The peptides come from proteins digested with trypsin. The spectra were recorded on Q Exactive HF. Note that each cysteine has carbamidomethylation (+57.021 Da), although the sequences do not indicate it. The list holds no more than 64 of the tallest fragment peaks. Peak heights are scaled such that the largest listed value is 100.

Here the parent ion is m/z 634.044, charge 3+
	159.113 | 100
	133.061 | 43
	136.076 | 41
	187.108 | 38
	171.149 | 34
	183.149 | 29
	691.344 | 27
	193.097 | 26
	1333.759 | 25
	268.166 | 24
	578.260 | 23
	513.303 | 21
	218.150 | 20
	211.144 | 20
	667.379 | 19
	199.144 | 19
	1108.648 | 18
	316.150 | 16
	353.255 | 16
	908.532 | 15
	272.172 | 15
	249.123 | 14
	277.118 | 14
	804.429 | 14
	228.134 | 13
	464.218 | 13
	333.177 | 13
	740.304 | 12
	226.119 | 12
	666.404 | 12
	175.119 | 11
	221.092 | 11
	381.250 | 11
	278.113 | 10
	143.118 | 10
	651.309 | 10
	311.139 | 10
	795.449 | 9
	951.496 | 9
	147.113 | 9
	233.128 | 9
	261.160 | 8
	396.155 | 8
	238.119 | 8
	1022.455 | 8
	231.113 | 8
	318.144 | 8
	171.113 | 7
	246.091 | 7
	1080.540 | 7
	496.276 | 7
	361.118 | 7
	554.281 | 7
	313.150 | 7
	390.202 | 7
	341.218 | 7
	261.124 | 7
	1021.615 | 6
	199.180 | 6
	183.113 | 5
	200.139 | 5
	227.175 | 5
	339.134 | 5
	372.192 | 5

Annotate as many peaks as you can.
175.12 [y1]; 666.40 [y5]; 795.45 [y6]; 908.53 [y7]; 1021.62 [y8]; 1108.65 [y9]; 1333.76 [y11]; 667.38 [y11++]; 199.14 [b2]; 171.15 [a2]

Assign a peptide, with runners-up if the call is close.
1) VVASPLPQSILEHQLIR [90%]

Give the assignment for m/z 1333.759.
m/z 1333.759 is due to y11, that is, the last 11 residues (PQSILEHQLIR), charge 1+.

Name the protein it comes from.
Carbamate kinase 2 (arcC2, P63555), residues 162 to 178.

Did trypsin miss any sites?
None present.